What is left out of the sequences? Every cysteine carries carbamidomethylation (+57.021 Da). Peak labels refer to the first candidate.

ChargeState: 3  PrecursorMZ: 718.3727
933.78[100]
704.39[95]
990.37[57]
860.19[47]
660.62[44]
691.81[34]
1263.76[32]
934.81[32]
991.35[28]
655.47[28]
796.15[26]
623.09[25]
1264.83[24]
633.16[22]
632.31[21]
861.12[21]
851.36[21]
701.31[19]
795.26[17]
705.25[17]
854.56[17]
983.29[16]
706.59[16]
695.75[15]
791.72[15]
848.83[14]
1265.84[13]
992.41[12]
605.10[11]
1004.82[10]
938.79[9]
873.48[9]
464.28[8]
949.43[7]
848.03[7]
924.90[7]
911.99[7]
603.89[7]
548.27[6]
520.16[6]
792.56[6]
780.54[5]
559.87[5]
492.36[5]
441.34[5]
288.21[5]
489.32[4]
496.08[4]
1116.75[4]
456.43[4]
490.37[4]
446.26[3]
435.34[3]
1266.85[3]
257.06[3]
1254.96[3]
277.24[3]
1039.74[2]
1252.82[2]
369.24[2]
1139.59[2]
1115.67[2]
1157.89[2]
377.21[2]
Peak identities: 1115.67 y10, 1252.82 y11 +H, 695.75 y12(2+) +H, 795.26 y14(2+) +SL, 860.19 y15(2+) +E, 933.78 y16(2+) +F, 990.37 y17(2+) +L, 660.62 y17(3+), 288.21 b2 +[Carbamyl]-ML, 435.34 b3 +F, 548.27 b9(2+), 605.10 b10(2+) +L, 632.31 b16(3+), 456.43 y4-H2O, 633.16 b5-H2O, 873.48 a7, 623.09 y16(3+) or a5
Sequences that fit:
#1 [Carbamyl]-MLFESLHHGLDDIQTLIK (confidence 0.80)

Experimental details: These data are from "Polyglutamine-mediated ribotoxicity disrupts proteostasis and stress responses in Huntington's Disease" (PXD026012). Organisms in this study: Homo sapiens and Mus musculus. The sample: method: CID, ion trap MS/MS peak list (MaxQuant). Protease for the digest: trypsin. Fragments were measured at unit resolution, so match them within 0.5 m/z.